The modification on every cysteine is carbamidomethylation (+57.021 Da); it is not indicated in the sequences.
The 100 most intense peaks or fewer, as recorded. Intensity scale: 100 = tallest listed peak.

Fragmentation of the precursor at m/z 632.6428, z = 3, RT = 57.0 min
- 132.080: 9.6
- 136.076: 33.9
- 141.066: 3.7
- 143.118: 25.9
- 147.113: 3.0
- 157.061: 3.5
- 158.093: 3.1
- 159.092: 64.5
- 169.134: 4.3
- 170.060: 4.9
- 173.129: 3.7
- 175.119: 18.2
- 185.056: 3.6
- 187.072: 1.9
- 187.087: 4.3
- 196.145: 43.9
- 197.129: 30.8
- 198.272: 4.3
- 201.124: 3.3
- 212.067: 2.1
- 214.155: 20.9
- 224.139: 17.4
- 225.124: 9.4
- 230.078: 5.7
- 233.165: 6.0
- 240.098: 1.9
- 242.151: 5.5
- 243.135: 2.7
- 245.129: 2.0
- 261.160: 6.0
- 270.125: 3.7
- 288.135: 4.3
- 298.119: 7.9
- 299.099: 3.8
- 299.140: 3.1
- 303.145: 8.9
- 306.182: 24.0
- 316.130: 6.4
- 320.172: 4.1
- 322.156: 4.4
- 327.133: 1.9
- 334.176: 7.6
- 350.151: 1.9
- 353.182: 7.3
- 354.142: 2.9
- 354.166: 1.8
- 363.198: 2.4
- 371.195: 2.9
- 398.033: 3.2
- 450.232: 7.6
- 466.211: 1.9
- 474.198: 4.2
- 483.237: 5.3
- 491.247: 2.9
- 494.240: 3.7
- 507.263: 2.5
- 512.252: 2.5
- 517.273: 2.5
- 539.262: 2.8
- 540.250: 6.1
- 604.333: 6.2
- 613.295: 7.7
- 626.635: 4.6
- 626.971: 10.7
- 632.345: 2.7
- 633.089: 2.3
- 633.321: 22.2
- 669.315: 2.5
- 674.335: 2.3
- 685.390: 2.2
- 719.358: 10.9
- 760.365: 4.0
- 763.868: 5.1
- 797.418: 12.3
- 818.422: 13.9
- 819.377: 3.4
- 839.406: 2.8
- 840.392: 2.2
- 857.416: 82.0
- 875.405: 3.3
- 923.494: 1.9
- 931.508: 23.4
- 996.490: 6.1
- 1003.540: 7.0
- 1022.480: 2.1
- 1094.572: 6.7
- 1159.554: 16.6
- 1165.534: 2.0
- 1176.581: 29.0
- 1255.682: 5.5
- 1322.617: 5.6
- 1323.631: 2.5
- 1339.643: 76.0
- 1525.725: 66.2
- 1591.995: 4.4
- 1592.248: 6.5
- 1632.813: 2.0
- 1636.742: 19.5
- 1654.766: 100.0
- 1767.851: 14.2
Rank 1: QLEWYYRPFYSSTR
Match confidence: 99%
Also possible: -
Modified residues: none
Formula: C90H122N22O24
Theoretical neutral mass: 1894.9002 Da
Precursor error: +3.3 ppm
Matched intensity: 63%
Backbone bonds with an ion: 12 of 13
Residues the ladder does not order: S12-T13
Fragment ions: 175.119: y1 | 363.198: y3 | 450.232: y4 | 613.295: y5 | 760.365: y6 | 857.416: y7 | 507.263: y8++ | 1176.581: y9 | 1339.643: y10 | 1525.725: y11 | 1654.766: y12 | 1767.851: y13 | 242.151: b2 | 371.195: b3 | 158.093: y1-NH3 | 839.406: y7-H2O | 840.392: y7-NH3 | 996.490: y8-NH3 | 1159.554: y9-NH3 | 1322.617: y10-NH3 | 819.377: y12-NH3++ | 224.139: b2-H2O | 225.124: b2-NH3 | 353.182: b3-H2O | 354.166: b3-NH3 | 539.262: b4-H2O | 540.250: b4-NH3 | 1022.480: b7-NH3 | 214.155: a2 | 626.635: precursor-H2O+++ | 626.971: precursor-NH3+++ | 243.135: internal-LE | 245.129: internal-PF | 288.135: internal-EW-CO | 298.119: internal-EW-H2O | 299.140: internal-YY-CO | 316.130: internal-EW | 320.172: internal-YR | 322.156: internal-WY-CO | 327.133: internal-YY | 350.151: internal-WY | 483.237: internal-YYR | 669.315: internal-WYYR | 136.076: imm. Y | 159.092: imm. W | 1323.631: y10-NH3 M+1

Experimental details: The analysed material came from Schistosoma mansoni. Digestion: trypsin.